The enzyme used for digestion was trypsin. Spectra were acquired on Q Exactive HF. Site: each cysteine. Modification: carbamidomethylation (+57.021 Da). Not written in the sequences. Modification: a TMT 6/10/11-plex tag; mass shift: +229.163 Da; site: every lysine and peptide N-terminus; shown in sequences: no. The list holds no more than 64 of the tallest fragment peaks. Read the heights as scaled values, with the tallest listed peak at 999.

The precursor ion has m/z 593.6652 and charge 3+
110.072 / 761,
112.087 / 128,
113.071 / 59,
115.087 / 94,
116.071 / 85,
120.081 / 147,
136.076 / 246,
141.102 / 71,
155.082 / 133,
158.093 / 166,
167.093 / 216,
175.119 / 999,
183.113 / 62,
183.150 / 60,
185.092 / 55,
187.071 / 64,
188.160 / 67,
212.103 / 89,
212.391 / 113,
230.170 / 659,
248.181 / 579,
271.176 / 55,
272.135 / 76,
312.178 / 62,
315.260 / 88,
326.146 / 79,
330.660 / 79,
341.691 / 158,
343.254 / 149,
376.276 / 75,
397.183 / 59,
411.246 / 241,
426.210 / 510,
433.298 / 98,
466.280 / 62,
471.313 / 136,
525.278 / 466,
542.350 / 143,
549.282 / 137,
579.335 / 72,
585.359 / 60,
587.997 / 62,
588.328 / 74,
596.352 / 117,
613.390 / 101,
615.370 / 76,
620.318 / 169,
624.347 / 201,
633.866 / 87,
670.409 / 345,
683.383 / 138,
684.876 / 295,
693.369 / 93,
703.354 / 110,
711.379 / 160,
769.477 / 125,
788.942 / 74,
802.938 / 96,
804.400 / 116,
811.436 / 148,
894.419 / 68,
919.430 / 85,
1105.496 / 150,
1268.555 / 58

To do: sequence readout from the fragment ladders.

Given a precursor m/z of 593.6652 and a charge of 3+, the neutral mass equals 1777.974 Da.

y series, read from the C-terminus, beginning at water plus a proton (19.018):
y1 175.119: +156.101 = R
y2 312.178: +137.059 = H
y3 411.246: +99.068 = V
Last y -> MH+ (whole peptide): 1367.74 = a gap that this step does not resolve

b series read N-terminus first; origin at a proton (1.007):
b1 343.254: +342.247 = L/I with the terminal +229.16
b2 471.313: +128.059 = Q
b3 542.350: +71.037 = A
b4 613.390: +71.040 = A
b5 670.409: +57.019 = G
b6 769.477: +99.068 = V

Across the two ladders, b 769.477 to the complement of y 411.246: 599.27 = a gap that this step does not resolve

Reading, N- to C-terminus: LQAAGV{599.27}VHR (unresolved stretches are given as masses). L is written for L/I.

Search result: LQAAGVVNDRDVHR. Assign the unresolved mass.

599.27 = VNDRD (calculated 599.266)
Peptide mass: 1777.975 Da (calculated).

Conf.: confident, 99%
Peak annotations: [(175.119, "y(1)"), (312.178, "y(2)"), (411.246, "y(3)"), (341.691, "y(5)^2"), (343.254, "b(1)"), (471.313, "b(2)"), (542.350, "b(3)"), (613.390, "b(4)"), (670.409, "b(5)"), (769.477, "b(6)"), (684.876, "b(11)^2"), (802.938, "b(13)^2"), (158.093, "y(1)-17"), (894.419, "y(7)-17"), (315.260, "a(1)"), (110.072, "immonium H"), (112.087, "immonium R-17"), (230.170, "cleaved tag")]